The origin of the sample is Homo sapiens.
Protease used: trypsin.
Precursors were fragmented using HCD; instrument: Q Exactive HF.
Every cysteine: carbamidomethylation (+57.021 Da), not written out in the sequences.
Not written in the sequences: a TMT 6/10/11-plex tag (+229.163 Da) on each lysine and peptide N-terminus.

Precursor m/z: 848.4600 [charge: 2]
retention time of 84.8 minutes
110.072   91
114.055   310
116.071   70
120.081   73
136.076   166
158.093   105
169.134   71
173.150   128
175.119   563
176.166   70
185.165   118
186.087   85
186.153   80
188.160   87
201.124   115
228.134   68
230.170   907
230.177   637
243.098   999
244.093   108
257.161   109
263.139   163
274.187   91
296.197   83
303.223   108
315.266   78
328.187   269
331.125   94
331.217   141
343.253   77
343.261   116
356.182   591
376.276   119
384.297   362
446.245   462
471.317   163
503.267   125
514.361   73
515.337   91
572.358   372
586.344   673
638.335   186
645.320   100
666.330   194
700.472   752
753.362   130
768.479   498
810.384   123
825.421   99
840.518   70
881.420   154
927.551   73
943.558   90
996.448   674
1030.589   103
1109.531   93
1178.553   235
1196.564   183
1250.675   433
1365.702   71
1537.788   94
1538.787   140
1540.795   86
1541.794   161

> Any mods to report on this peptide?
No.

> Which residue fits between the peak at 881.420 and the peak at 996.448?
The interval measures 115.028 and matches aspartate (D), residue mass 115.027.

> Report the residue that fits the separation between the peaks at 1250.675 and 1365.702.
Observed difference: 115.027. Matching residue: aspartate (D). Residue mass: 115.027.

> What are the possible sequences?
TDGYSGADISIIVR
Probability: 0.99

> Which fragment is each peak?
y1 +R = 175.119, y2 +V = 274.187, y6 = 700.472, y9 +GAD = 943.558, y10 +S = 1030.589, y12 +GY = 1250.675, y13 +D = 1365.702, b1 +T = 331.217, b2 +D = 446.245, b3 +G = 503.267, b4 +Y = 666.330, b5 +S = 753.362, b6 +G = 810.384, b7 +A = 881.420, b8 +D = 996.448, b9 +I = 1109.531, b10 +S = 1196.564, y1-NH3 = 158.093, y2-NH3 = 257.161, b10-H2O = 1178.553, a1 = 303.223, a4 = 638.335, internal GAD = 244.093, internal SGAD = 331.125, imm(Y) = 136.076, intact tag = 230.170